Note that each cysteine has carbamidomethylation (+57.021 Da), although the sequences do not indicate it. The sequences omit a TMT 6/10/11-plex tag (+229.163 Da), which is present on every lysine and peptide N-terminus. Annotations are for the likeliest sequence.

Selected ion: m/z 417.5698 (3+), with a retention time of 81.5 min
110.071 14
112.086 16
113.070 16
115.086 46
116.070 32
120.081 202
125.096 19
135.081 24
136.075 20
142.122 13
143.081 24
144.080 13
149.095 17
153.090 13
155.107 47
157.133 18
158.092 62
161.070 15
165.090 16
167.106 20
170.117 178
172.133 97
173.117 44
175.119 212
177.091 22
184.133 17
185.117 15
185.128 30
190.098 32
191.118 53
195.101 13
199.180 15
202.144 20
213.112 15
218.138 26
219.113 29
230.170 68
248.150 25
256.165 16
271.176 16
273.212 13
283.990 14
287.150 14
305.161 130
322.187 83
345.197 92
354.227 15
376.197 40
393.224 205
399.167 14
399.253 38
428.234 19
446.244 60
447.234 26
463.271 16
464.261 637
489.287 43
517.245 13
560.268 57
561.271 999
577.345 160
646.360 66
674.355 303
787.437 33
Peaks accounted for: b3 = 561.27 | y4 = 464.26 | b4 = 674.36 | y1 = 175.12 | y3 = 393.22 | imm. F = 120.08 | y5 = 577.35 | y2-NH3 = 305.16 | b1 = 345.20 | y2 = 322.19 | tag ion = 230.17 | a4 = 646.36 | y1-NH3 = 158.09 | b2 = 446.24 | int AF-CO = 191.12 | int AA-CO = 115.09 | y3-NH3 = 376.20 | b5 = 787.44 | int LA = 185.13 | int AF = 219.11 | y4-NH3 = 447.23 | int AA = 143.08 | b2-H2O = 428.23 | int LA-CO = 157.13 | imm. R-NH3 = 112.09 | int LAA = 256.17
Assignment: DTDLLAAFR 0.99
Modified residues: only the fixed ones | Chemical formula: C53[13C]4H92N13[15N]O17 | Precursor error: +0.5 ppm | Matched intensity: 78% | Bond coverage: 8 of 8 | Protein: Ribulose bisphosphate carboxylase large chain (cbbL, Q31NB3) | Organism: Synechococcus elongatus | Order taken from the database: none

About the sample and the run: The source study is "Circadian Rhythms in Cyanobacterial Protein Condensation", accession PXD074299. The sample comes from Synechococcus elongatus PCC 7942 = FACHB-805. The sample: strain: PCC 7942; time: dawn; extract: insoluble pellet fraction. Digestion of the proteins employed trypsin. Acquisition details: instrument Orbitrap Fusion Lumos, fragmentation HCD.